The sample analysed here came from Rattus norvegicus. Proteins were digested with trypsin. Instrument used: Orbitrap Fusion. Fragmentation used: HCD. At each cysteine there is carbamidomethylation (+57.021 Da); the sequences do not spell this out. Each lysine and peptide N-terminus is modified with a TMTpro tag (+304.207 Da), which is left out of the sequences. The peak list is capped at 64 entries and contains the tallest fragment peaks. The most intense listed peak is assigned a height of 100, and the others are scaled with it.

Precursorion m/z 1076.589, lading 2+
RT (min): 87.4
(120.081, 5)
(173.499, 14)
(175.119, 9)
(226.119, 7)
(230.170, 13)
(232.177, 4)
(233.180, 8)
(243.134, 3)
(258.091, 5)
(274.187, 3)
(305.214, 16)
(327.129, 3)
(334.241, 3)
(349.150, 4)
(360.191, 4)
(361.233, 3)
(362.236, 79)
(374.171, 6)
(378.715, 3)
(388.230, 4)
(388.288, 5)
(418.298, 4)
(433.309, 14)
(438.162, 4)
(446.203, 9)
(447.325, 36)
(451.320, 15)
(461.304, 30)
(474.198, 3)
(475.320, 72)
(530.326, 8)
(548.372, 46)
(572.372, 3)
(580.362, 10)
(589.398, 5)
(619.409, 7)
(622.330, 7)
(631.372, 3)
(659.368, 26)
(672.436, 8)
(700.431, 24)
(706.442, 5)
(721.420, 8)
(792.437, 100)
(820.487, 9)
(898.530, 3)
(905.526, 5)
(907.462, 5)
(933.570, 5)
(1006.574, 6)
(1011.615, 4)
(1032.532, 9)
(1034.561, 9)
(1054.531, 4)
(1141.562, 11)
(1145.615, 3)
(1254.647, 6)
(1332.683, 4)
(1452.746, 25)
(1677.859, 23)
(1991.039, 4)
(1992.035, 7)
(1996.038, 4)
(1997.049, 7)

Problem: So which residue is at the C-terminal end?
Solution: R (arginine).

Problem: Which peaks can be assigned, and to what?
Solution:
792.437 → y7
362.236 → b1
475.320 → b2
447.325 → a2
1452.746 → y13
700.431 → b4
1677.859 → y15
305.214 → tag ion
1141.562 → y10
175.119 → y1
672.436 → a4
226.119 → int(PQ)
622.330 → y5
1254.647 → y11
907.462 → y8
120.081 → imm F
1054.531 → y9
388.230 → y3
1011.615 → b7
349.150 → int(YAN)
274.187 → y2
572.372 → b3
334.241 → a1
898.530 → b6

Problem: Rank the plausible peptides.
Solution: GLPQPTISFDGIYANVR - firm, 99%

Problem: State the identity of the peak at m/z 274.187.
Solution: The ion y2 accounts for m/z 274.187: the last 2 residues (VR), charge 1+.

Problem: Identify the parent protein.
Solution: Ataxin 2 (Atxn2, A0A8I5ZRB2), residues 352 to 368.

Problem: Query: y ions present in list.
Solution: y1, y2, y3, y5, y7, y8, y9, y10, y11, y13 and y15.